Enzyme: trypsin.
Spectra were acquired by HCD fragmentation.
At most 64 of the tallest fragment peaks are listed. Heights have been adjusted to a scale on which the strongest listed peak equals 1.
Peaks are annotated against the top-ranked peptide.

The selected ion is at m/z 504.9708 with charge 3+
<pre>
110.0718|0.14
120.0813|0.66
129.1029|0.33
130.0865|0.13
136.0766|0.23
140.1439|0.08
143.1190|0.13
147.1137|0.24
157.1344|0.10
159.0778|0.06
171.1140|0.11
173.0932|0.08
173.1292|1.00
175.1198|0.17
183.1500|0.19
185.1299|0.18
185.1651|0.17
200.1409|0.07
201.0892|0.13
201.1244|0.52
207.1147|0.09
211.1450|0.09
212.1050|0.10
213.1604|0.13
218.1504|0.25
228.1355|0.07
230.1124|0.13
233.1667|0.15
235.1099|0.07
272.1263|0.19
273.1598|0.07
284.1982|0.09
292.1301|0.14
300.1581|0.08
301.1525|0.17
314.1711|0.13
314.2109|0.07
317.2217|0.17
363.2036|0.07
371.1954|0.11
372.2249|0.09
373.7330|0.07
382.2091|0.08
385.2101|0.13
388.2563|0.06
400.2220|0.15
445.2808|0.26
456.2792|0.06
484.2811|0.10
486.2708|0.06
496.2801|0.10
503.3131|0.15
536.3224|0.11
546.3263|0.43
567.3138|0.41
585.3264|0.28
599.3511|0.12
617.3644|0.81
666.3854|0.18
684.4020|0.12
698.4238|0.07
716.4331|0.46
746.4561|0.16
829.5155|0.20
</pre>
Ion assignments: no assignments
Possible sequences: not identified